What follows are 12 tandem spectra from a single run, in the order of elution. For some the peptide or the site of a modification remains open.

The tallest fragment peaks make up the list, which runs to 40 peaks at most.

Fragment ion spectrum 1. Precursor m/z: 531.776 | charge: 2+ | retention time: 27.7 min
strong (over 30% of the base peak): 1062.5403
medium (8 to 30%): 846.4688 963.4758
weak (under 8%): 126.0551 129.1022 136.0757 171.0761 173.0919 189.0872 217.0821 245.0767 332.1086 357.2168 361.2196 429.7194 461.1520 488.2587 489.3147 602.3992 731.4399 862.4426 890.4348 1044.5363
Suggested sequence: SEDELKRSV (99%)
Formula: C43H75N13O18
Matched intensity: 84%
Organism: Homo sapiens
Measured neutral mass: 1061.537 Da
Marked peaks: 1062.5403 -> p; 846.4688 -> y7; 602.3992 -> y5; 189.0872 -> a2; 217.0821 -> b2; 731.4399 -> y6; 489.3147 -> y4; 361.2196 -> y3; 357.2168 -> y6-H2O^2; 332.1086 -> b3; 461.1520 -> b4; 429.7194 -> b7^2; 488.2587 -> y8^2

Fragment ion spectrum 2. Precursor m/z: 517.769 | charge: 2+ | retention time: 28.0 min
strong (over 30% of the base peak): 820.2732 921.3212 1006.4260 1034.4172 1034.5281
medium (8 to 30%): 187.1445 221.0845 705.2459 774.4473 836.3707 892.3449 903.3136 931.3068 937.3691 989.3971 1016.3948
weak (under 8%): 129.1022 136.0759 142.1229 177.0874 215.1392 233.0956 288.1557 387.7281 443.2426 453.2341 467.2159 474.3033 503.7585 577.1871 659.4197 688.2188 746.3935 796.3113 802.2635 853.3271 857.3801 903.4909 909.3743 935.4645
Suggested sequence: MEDGKSRLV (90%)
Formula: C42H75N13O15S
Matched intensity: 15%
Organism: Homo sapiens
Measured neutral mass: 1033.523 Da
Marked peaks: 1034.5281 -> p; 774.4473 -> y7; 903.4909 -> y8; 443.2426 -> y8-H2O^2; 659.4197 -> y6; 387.7281 -> y7^2; 233.0956 -> a2; 474.3033 -> y4

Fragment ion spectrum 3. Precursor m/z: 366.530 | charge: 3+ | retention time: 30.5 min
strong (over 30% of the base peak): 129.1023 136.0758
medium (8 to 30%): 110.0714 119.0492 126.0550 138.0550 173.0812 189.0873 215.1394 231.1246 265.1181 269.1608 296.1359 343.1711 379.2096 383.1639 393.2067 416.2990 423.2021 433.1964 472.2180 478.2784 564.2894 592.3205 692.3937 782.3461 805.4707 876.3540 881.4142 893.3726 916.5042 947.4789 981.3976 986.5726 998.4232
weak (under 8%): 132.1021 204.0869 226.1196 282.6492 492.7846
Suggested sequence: YELKHASHI (99%)
Formula: C50H76N14O14
Matched intensity: 35%
Organism: Homo sapiens
Measured neutral mass: 1096.568 Da
Marked peaks: 136.0758 -> imm(Y); 110.0714 -> imm(H); 265.1181 -> a2; 916.5042 -> y8-H2O; 564.2894 -> y5; 269.1608 -> y2; 692.3937 -> y6; 805.4707 -> y7; 296.1359 -> int(HAS); 433.1964 -> int(HASH); 282.6492 -> y5^2; 132.1021 -> y1

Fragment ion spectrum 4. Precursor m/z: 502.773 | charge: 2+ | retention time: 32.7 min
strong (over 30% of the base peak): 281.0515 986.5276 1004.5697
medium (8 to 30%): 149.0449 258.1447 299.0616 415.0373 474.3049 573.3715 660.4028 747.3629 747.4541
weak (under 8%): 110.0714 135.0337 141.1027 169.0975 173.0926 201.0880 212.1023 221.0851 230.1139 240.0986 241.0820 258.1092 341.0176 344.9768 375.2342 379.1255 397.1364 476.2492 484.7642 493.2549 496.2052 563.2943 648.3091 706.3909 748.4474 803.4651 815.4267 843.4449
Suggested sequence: QESSVVRTV (90%)
Formula: C41H73N13O16
Matched intensity: 14%
Organism: Homo sapiens
Measured neutral mass: 1003.531 Da
Marked peaks: 474.3049 -> y4; 660.4028 -> y6; 573.3715 -> y5; 375.2342 -> y3; 240.0986 -> b2-H2O; 241.0820 -> b2-NH3; 230.1139 -> a2; 258.1092 -> b2

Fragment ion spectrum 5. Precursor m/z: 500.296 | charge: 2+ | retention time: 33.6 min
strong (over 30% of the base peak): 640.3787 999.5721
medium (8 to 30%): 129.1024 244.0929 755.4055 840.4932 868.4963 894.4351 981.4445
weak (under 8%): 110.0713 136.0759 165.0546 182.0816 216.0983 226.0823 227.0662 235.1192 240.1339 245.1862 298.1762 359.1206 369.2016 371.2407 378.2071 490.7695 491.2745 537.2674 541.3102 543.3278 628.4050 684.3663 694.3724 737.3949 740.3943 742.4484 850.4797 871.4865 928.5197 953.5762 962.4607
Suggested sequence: KENPSKALI (99%)
Formula: C44H78N12O14
Matched intensity: 20%
Organism: Homo sapiens
Measured neutral mass: 998.577 Da
Marked peaks: 755.4055 -> b7; 840.4932 -> a8; 868.4963 -> b8; 737.3949 -> b7-H2O; 684.3663 -> b6; 628.4050 -> y6; 369.2016 -> b7-H2O^2; 871.4865 -> y8; 240.1339 -> b2-H2O; 245.1862 -> y2; 742.4484 -> y7; 850.4797 -> b8-H2O; 378.2071 -> b7^2
Probably co-isolated: NEDPATPRV, charge 2, m/z 499.75; its peaks: 244.0929 -> b2; 359.1206 -> b3; 371.2407 -> y3; 543.3278 -> y5; 640.3787 -> y6

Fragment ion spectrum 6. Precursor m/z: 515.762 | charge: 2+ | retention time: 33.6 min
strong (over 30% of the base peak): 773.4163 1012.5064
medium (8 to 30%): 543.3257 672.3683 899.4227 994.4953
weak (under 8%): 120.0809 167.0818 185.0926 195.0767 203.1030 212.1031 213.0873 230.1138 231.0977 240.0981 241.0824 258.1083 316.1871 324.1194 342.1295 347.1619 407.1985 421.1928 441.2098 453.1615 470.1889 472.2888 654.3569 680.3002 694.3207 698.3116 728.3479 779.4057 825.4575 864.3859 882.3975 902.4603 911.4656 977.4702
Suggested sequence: QETEARPSI (99%)
Formula: C42H71N13O17
Matched intensity: 51%
Organism: Homo sapiens
Measured neutral mass: 1029.509 Da
Marked peaks: 773.4163 -> y7; 543.3257 -> y5; 672.3683 -> y6; 899.4227 -> b8; 472.2888 -> y4; 698.3116 -> b6-NH3; 316.1871 -> y3; 240.0981 -> b2-H2O; 902.4603 -> y8; 213.0873 -> int(ET-H2O); 241.0824 -> b2-NH3; 230.1138 -> a2; 654.3569 -> y6-H2O; 231.0977 -> int(ET); 342.1295 -> b3-NH3; 882.3975 -> b8-NH3; 258.1083 -> b2; 203.1030 -> int(ET-CO); 185.0926 -> int(PS); 441.2098 -> b8-H2O^2; 470.1889 -> b4-H2O; 167.0818 -> int(PS-H2O)

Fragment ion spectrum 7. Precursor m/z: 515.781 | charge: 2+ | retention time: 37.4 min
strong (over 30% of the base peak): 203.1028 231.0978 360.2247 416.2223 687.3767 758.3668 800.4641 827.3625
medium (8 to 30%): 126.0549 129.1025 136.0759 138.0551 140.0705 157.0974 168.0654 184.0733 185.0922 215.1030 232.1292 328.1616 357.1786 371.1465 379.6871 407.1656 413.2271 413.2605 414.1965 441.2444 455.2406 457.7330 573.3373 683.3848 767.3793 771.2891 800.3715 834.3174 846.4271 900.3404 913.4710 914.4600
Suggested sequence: TELNNVKNV (99%)
Formula: C43H75N13O16
Matched intensity: 45%
Organism: Homo sapiens
Measured neutral mass: 1029.547 Da
Marked peaks: 800.4641 -> y7; 231.0978 -> b2; 203.1028 -> a2; 687.3767 -> y6; 360.2247 -> y3; 232.1292 -> y2; 215.1030 -> y2-NH3; 328.1616 -> int(NNV); 357.1786 -> int(ELN); 573.3373 -> y5; 441.2444 -> int(LNNV); 913.4710 -> b8

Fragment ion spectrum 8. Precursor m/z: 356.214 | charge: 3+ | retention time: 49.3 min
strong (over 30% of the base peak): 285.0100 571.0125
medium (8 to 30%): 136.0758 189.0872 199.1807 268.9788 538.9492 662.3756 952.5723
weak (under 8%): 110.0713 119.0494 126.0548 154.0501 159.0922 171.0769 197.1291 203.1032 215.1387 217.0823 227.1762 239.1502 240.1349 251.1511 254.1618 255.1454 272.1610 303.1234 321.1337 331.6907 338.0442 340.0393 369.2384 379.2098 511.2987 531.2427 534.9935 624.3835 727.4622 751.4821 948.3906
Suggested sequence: SELLLHQKV (50%); alternatively DTLILHGKVA (35%)
The evidence is split between these peptides.
Measured neutral mass: 1065.620 Da
Marked peaks (best match): 189.0872 -> a2; 511.2987 -> y4; 110.0713 -> imm(H); 624.3835 -> y5; 217.0823 -> b2; 369.2384 -> y6^2

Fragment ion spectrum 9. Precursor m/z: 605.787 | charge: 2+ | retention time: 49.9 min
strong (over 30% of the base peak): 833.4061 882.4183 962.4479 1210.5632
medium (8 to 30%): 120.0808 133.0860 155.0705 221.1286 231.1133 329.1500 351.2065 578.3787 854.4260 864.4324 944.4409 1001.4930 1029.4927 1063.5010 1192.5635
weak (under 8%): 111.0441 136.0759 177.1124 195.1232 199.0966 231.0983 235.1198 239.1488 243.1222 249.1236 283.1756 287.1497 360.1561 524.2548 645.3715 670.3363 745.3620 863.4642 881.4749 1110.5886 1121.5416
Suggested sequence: FTEPNRHFY (99%)
Formula: C57H75N15O15
Matched intensity: 76%
Organism: Homo sapiens
Measured neutral mass: 1209.559 Da
Marked peaks: 833.4061 -> y6; 1210.5632 -> p; 882.4183 -> b7; 962.4479 -> y7; 120.0808 -> imm(F); 1029.4927 -> b8; 1063.5010 -> y8; 1001.4930 -> a8; 231.1133 -> b2-H2O; 944.4409 -> y7-H2O; 854.4260 -> a7; 221.1286 -> a2; 329.1500 -> y2; 249.1236 -> b2; 360.1561 -> b3-H2O; 745.3620 -> b6; 136.0759 -> imm(Y); 231.0983 -> int(TE)

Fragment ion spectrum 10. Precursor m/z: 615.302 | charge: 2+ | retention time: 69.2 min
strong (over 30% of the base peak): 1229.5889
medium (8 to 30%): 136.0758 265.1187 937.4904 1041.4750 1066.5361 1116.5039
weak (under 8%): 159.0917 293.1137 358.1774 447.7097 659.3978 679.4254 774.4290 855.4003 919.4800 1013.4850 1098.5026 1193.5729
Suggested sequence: YEYDRKWGI (99%)
Formula: C58H80N14O16
Matched intensity: 92%
Organism: Homo sapiens
Measured neutral mass: 1228.589 Da
Marked peaks: 1229.5889 -> p; 937.4904 -> y7; 136.0758 -> imm(Y); 1066.5361 -> y8; 1041.4750 -> b7; 265.1187 -> a2; 855.4003 -> b6; 1013.4850 -> a7; 293.1137 -> b2; 1098.5026 -> b8; 659.3978 -> y5; 774.4290 -> y6; 159.0917 -> imm(W); 919.4800 -> y7-H2O

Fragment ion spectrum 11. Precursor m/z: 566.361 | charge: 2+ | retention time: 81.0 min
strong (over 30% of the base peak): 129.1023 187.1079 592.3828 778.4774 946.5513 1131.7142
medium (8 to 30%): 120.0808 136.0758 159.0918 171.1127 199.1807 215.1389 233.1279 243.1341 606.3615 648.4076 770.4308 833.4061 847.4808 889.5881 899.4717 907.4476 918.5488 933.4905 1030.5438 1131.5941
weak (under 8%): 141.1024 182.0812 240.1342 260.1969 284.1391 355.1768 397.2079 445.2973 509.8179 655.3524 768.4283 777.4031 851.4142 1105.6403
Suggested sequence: LEKLFLQKI (90%)
Formula: C55H94N12O13
Matched intensity: 17%
Organism: Homo sapiens
Measured neutral mass: 1130.707 Da
Marked peaks: 1131.7142 -> p; 120.0808 -> imm(F); 215.1389 -> a2; 243.1341 -> b2; 889.5881 -> y7; 648.4076 -> y5; 509.8179 -> y8^2; 260.1969 -> y2; 445.2973 -> y7^2

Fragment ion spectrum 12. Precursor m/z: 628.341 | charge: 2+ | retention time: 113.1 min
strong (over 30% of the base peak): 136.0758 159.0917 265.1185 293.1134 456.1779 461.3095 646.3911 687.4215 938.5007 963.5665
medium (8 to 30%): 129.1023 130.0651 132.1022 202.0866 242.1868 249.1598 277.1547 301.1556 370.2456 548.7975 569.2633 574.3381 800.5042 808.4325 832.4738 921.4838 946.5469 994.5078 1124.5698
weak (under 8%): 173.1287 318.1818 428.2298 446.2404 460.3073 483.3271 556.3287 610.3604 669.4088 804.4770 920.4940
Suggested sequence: YEYLLKQWI (99%)
Formula: C63H90N12O15
Matched intensity: 74%
Organism: Homo sapiens
Measured neutral mass: 1254.667 Da
Marked peaks: 265.1185 -> a2; 136.0758 -> imm(Y); 293.1134 -> b2; 963.5665 -> y7; 938.5007 -> b7; 159.0917 -> imm(W); 687.4215 -> y5; 456.1779 -> b3; 249.1598 -> int(YL-CO); 574.3381 -> y4; 800.5042 -> y6; 1124.5698 -> b8; 242.1868 -> int(LK); 277.1547 -> int(YL); 132.1022 -> y1; 569.2633 -> b4; 370.2456 -> int(LKQ); 946.5469 -> y7-NH3; 446.2404 -> y3; 556.3287 -> y4-H2O; 920.4940 -> b7-H2O; 428.2298 -> y3-H2O; 318.1818 -> y2; 483.3271 -> int(LLKQ)

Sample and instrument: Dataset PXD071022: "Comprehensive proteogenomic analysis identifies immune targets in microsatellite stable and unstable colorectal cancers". Origin (species): Homo sapiens. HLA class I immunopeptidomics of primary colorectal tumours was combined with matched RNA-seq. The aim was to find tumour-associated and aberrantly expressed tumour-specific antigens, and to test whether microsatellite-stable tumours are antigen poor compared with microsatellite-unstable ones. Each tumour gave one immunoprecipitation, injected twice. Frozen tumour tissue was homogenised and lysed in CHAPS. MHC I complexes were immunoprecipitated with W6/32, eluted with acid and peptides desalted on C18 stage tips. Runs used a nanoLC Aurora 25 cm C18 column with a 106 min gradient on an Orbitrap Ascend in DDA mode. Recorded for this sample: material: primary tumor tissue (large intestine); clinical group: mucinous adenocarcinoma; extract: HLA class I peptides (W6/32 immunoprecipitation). Measurement was carried out with no protease digestion. Tandem mass spectra were obtained on Orbitrap Ascend.